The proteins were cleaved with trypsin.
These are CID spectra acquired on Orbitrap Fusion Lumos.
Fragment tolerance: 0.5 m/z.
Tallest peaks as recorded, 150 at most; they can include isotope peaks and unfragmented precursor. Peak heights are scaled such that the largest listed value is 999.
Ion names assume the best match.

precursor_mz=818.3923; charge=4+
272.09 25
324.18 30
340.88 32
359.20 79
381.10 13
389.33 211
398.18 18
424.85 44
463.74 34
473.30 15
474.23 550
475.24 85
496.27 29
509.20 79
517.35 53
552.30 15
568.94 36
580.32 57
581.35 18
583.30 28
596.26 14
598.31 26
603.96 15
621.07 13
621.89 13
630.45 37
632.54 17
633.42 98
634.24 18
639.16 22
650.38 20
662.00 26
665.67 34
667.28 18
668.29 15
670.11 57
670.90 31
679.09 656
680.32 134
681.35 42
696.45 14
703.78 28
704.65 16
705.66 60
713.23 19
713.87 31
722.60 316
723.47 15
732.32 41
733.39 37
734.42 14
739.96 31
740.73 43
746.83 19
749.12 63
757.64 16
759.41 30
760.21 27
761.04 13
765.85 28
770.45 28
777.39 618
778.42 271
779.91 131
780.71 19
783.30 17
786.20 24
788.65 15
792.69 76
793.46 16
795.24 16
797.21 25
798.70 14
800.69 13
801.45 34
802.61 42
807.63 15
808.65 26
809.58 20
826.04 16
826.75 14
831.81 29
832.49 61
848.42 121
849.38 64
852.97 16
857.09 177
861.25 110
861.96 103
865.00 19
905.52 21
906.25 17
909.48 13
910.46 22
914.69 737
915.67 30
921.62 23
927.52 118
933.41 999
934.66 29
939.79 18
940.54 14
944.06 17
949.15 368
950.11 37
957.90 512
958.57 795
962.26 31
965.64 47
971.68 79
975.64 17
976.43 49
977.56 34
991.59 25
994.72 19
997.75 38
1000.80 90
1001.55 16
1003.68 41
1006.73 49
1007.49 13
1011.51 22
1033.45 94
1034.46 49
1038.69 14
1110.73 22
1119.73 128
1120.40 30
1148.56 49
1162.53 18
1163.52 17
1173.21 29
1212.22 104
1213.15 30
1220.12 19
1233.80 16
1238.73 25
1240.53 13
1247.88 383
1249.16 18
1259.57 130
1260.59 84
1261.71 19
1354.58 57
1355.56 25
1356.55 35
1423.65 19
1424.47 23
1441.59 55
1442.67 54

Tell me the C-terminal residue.
Arginine (R).

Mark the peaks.
272.09	y2 +PR
496.27	y4 +HS
583.30	y5 +S
680.32	y6 +P
777.39	y7 +P
389.33	y7^2+
848.42	y8 +A
976.43	y9 +Q
1033.45	y10 +G
1259.57	y12 +PE
1356.55	y13 +P
679.09	y13^2+
722.60	y14^2+ +S
779.91	y15^2+ +D
1173.21	y23^2+
933.41	y27^3+
474.23	b2 +[TMT6plex]-ED
770.45	b5 +PQA
633.42	b9^2+
857.09	b14^2+
914.69	b15^2+ +D
957.90	b16^2+ +S
1119.73	b19^2+ +PPE
1212.22	b21^2+ +GQ
1247.88	b22^2+ +A
1000.80	b27^3+
759.41	y7-H2O
949.15	b16-H2O^2+
475.24	b2 isotope
778.42	y7 isotope
849.38	y8 isotope
977.56	y9 isotope
1034.46	y10 isotope
1260.59	y12 isotope

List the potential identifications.
[TMT6plex]-EDPQARPLEGSSSEDSPPEGQAPPSHSPR 0.99

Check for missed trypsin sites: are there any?
It has none.

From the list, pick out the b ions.
b2, b5, b9, b14, b15, b16, b19, b21, b22 and b27.

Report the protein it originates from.
General transcription factor 3C polypeptide 1 (GTF3C1, Q12789), residues 1830 to 1858.

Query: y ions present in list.
y2, y4, y5, y6, y7, y8, y9, y10, y12, y13, y14, y15, y23 and y27.